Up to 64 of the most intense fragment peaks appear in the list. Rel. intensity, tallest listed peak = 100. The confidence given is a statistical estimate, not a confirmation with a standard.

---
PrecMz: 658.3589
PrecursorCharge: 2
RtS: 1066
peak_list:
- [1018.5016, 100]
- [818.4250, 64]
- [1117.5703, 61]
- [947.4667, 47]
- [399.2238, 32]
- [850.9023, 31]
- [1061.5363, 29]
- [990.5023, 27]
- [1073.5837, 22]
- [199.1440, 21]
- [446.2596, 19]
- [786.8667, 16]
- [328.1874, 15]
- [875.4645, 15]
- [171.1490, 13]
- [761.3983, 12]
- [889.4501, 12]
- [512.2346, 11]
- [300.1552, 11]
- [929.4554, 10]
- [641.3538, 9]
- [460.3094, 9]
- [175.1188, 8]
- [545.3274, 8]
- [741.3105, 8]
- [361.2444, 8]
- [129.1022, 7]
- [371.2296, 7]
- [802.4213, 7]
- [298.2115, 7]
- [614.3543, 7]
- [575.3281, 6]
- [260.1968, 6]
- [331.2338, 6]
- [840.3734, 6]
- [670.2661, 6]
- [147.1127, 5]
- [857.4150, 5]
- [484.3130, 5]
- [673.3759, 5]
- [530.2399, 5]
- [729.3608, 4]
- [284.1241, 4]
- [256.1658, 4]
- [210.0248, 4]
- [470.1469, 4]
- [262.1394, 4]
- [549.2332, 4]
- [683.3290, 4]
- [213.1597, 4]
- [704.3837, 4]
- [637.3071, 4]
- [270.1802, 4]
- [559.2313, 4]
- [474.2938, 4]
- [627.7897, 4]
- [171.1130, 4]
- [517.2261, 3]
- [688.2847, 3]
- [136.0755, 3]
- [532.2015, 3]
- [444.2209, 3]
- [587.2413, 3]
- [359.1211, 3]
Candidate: VVVAEGGEDVTIK
Estimated confidence: 0.99
Other possibilities: none in contention
Formula: C57H98N14O21 | Theoretical neutral mass: 1314.7031 Da | Matched intensity: 54% | Backbone bonds with an ion: 10 of 12 | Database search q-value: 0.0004 | Order not shown by the fragments: E8-D9
Interpreted peaks:
129.1022  y1-H2O
147.1127  y1
171.1130  VA internal
171.1490  a2
199.1440  b2
260.1968  y2
270.1802  VVA internal
298.2115  b3
300.1552  VAE internal
359.1211  GGED internal
361.2444  y3
399.2238  VVAE internal
460.3094  y4
704.3837  y6
761.3983  y7
818.4250  y8
929.4554  y9-H2O
947.4667  y9
1018.5016  y10
1117.5703  y11

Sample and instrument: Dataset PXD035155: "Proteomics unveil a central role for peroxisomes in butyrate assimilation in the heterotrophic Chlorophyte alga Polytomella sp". Sample source (organism): Polytomella sp. SAG 198.80. Sample details: strain: SAG 198.80; material: cells; medium: HAP medium with acetate (1 gC/L); time: exponential growth phase. The digestion used trypsin. Acquisition was done on Q Exactive HF.